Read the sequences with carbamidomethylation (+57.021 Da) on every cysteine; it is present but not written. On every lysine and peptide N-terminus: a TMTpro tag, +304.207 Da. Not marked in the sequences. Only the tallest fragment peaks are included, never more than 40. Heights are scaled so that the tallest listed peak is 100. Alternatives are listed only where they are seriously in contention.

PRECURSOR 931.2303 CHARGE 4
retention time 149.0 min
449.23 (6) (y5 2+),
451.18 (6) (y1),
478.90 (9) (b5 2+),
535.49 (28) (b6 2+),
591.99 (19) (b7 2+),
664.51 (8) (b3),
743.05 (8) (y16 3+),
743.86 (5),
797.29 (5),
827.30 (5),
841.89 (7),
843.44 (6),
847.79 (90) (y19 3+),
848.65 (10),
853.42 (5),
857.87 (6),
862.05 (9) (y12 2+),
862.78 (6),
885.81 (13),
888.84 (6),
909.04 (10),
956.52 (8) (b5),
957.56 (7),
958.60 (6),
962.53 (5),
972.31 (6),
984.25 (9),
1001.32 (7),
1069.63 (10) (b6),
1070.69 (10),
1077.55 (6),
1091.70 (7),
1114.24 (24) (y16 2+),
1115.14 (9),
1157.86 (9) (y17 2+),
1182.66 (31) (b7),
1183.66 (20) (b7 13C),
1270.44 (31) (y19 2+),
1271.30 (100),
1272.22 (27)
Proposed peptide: VFLYELLPESPFFLECNSFTSPDPHK
P(correct): 99%
Runners-up: -
Molecular formula: C163[13C]14H259N33[15N]4O48S
Precursor mass error: -3.1 ppm
Share of listed intensity explained: 53%
Bonds covered: 9 of 25
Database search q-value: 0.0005
Protein match: Coronin-7 (CORO7, P57737)
Species: Homo sapiens
Residues the ladder does not order: V1-L3, Y4-E5, P8-E9, P11-L14, E15-S21, P22-H25

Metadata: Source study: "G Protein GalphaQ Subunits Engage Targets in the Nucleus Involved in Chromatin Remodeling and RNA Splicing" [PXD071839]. The sample material stems from Homo sapiens. Conditions of this sample: strain: HEK293A; material: cells; extract: streptavidin pulldown of biotinylated proteins; multiplexed conditions: Galphaq(Q209L)-TurboID, Galphaq(wild type)-TurboID, TurboID-CaaX control. The digesting enzyme was trypsin. Measured on Orbitrap Fusion (CID). Fragment m/z values are accurate only to about 0.5.